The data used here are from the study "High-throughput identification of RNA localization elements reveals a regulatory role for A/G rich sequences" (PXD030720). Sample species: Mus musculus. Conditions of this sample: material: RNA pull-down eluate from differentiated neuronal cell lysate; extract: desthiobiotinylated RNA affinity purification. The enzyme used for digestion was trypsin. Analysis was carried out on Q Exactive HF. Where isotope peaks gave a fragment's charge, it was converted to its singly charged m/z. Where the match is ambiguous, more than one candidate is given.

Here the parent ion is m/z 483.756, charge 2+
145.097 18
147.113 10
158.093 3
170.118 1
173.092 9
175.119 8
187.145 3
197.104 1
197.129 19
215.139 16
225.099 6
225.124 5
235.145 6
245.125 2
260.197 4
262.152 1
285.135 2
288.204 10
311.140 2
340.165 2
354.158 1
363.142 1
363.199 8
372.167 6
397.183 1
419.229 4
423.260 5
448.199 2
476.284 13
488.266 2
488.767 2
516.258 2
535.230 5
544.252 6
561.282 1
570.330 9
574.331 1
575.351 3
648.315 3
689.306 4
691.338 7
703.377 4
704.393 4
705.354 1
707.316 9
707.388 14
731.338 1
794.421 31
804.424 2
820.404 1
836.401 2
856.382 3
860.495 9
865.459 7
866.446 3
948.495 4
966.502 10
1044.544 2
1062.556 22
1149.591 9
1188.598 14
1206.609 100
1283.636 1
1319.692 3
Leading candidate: TASHFYIK
Conf.: 0.99
Mods: none; Monoisotopic mass: 965.4971 Da; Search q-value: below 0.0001; Taxon: Mus musculus; Observed mass: 965.497 Da; Order not fixed by the main ion series: none
Peak assignments:
mz,ion
145.097,a2
147.113,y1
173.092,b2
260.197,y2
354.158,b6^2+
372.167,int. SHF
397.183,b4
423.260,y3
448.199,int. HFY
516.258,a5
535.230,int. SHFY
544.252,b5
561.282,int. HFYI
570.330,y4
689.306,b6-18
707.316,b6
707.388,y5
794.421,y6
820.404,b7
865.459,y7
966.502,precursor